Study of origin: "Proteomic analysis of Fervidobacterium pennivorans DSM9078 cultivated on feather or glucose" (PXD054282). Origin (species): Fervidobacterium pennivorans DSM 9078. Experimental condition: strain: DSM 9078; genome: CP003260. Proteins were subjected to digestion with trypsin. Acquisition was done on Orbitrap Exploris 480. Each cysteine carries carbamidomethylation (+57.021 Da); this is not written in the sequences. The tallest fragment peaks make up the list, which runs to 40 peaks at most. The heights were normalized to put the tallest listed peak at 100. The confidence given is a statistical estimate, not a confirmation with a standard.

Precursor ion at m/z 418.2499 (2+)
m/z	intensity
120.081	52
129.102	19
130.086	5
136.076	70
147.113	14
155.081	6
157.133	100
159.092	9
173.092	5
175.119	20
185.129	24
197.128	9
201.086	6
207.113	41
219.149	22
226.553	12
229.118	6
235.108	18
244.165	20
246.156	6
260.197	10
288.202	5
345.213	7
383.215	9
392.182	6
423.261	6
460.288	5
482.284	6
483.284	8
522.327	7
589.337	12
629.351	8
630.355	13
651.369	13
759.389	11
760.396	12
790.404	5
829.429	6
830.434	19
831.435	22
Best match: LAEVYIK (confidence 55%); or ALEVYLK (confidence 30%)
Another sequence also explains some of the peaks.
Peaks accounted for for the leading candidate:
* 157.133 = a2
* 136.076 = imm Y
* 185.129 = b2
* 129.102 = y1-H2O
* 147.113 = y1
* 651.369 = y5
* 260.197 = y2
* 522.327 = y4
* 392.182 = internal-EVY
* 423.261 = y3
* 130.086 = y1-NH3